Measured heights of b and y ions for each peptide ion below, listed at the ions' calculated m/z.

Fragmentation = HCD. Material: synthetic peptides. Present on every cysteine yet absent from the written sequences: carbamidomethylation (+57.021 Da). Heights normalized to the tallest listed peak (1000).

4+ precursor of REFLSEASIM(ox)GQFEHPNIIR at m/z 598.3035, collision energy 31
175.119|250 (y1)
286.151|38 (b2)
288.203|93 (y2)
306.695|103 (y5(2+))
375.224|110 (y6(2+))
417.211|28 (b7(2+))
433.219|177 (b3)
439.746|28 (y7(2+))
453.228|35 (y11(3+))
460.727|46 (b8(2+))
490.922|43 (y12(3+))
513.280|143 (y8(2+))
515.330|39 (y4)
517.269|30 (b9(2+))
546.303|286 (b4)
577.309|121 (y9(2+))
605.820|800 (y10(2+))
612.383|922 (y5)
633.336|381 (b5)
679.338|1000 (y11(2+))
702.354|37 (y18(3+))
735.880|194 (y12(2+))
749.442|365 (y6)
762.378|792 (b6)
779.396|147 (y13(2+))
814.914|81 (y14(2+))
833.415|366 (b7)
878.484|204 (y7)
920.447|436 (b8)
1025.553|216 (y8)
1033.531|108 (b9)
1210.633|88 (y10)

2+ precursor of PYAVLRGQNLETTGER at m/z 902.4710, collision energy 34
175.119|821 (y1)
261.123|631 (b2)
304.162|35 (y2)
332.160|1000 (b3)
361.183|144 (y3)
431.229|369 (b4)
462.231|101 (y4)
500.272|92 (b9(2+))
544.313|81 (b5)
556.814|33 (b10(2+))
563.278|444 (y5)
621.336|56 (b11(2+))
630.818|72 (y11(2+))
687.360|59 (y12(2+))
692.321|110 (y6)
700.414|233 (b6)
736.894|42 (y13(2+))
757.436|46 (b7)
772.413|46 (y14(2+))
805.405|81 (y7)
853.945|52 (y15(2+))
919.448|128 (y8)
999.537|92 (b9)
1047.506|74 (y9)
1104.528|691 (y10)
1112.621|95 (b10)
1241.664|304 (b11)
1260.629|20 (y11)
1342.711|53 (b12)
1443.759|55 (b13)
1500.781|37 (b14)
1629.823|212 (b15)

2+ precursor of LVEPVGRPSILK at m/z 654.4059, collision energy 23
147.113|181 (y1)
213.160|506 (b2)
260.197|106 (y2)
342.202|247 (b3)
483.808|1000 (y9(2+))
524.811|38 (b10(2+))
548.330|797 (y10(2+))
557.366|65 (y5)
581.353|41 (b11(2+))
597.864|101 (y11(2+))
751.446|61 (b7)
770.488|73 (y7)
869.557|30 (y8)
966.609|656 (y9)
1048.615|82 (b10)
1095.652|231 (y10)
1161.699|194 (b11)